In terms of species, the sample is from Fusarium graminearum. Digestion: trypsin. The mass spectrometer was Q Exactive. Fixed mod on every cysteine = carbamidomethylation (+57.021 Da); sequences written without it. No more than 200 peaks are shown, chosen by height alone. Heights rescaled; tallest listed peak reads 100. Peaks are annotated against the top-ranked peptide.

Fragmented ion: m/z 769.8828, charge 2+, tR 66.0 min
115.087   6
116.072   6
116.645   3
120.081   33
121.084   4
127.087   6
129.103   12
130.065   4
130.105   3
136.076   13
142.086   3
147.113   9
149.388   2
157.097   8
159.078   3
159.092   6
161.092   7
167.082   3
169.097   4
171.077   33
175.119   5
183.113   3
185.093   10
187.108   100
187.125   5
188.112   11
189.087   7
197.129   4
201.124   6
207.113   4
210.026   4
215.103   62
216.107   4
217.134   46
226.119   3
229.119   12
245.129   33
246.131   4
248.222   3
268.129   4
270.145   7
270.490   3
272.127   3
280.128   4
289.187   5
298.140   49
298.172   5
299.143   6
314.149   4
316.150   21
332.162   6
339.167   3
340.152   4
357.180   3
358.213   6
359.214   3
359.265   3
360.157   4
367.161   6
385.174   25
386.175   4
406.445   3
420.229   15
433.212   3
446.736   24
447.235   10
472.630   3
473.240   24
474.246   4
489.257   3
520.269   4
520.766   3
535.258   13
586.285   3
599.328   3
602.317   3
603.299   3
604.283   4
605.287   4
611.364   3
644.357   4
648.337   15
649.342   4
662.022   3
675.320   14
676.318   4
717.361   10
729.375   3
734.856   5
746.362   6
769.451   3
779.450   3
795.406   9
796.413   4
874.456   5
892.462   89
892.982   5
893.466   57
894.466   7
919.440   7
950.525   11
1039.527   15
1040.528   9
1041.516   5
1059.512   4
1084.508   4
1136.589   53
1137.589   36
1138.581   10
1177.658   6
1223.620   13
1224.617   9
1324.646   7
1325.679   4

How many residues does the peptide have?
Peptide length = 14 residues.

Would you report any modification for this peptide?
Modifications to report: none.

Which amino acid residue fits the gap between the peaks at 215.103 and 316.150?
The gap is 101.047, which matches threonine (T), residue mass 101.048.

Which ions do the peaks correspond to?
- y1 +K, 147.113
- y3 +AA, 289.187
- y4 +M, 420.229
- y5 +D, 535.258
- y6 +L, 648.337
- y7 +F, 795.406
- y8 +P, 892.462
- y8^2, 446.736
- y9 +F, 1039.527
- y9^2, 520.269
- y10 +P, 1136.589
- y11 +S, 1223.620
- y12 +T, 1324.646
- b2 +DV, 215.103
- b3 +T, 316.150
- y1-H2O, 129.103
- y2-NH3, 201.124
- y8-H2O, 874.456
- y11-H2O^2, 603.299
- b3-H2O, 298.140
- b4-H2O, 385.174
- a2, 187.108
- SP-CO internal, 157.097
- TS-CO internal, 161.092
- SP-H2O internal, 167.082
- TS-H2O internal, 171.077
- SP internal, 185.093
- TS internal, 189.087
- PF-CO internal, 217.134
- LD internal, 229.119
- PF internal, 245.129
- SPF-H2O internal, 314.149
- SPF internal, 332.162
- PFL internal, 358.213
- LDM internal, 360.157
- TSPF internal, 433.212
- PFLD internal, 473.240
- PFLDM internal, 604.283
- PFLDMA internal, 675.320
- PFPFLD internal, 717.361
- immonium F, 120.081
- immonium F M+1, 121.084
- y1-H2O M+1, 130.105
- a2 M+1, 188.112
- b2 M+1, 216.107
- PF internal M+1, 246.131
- b3-H2O M+1, 299.143
- PFL internal M+1, 359.214
- b4-H2O M+1, 386.175
- y8^2 M+1, 447.235
- PFLD internal M+1, 474.246
- y9^2 M+1, 520.766
- y6 M+1, 649.342
- PFLDMA internal M+1, 676.318
- y7 M+1, 796.413
- y8 M+1, 893.466
- y8 M+2, 894.466
- y9 M+1, 1040.528
- y10 M+1, 1137.589
- y11 M+1, 1224.617

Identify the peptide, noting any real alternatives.
DVTSPFPFLDMAAK
ID confidence: 0.99

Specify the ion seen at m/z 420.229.
The peak at m/z 420.229 is the ion y4, which here means the last 4 residues (MAAK), charge 1+.

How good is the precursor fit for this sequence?
Calculated m/z: 769.8816; error: +1.5 ppm.

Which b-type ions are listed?
b2 and b3.

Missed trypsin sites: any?
None were missed.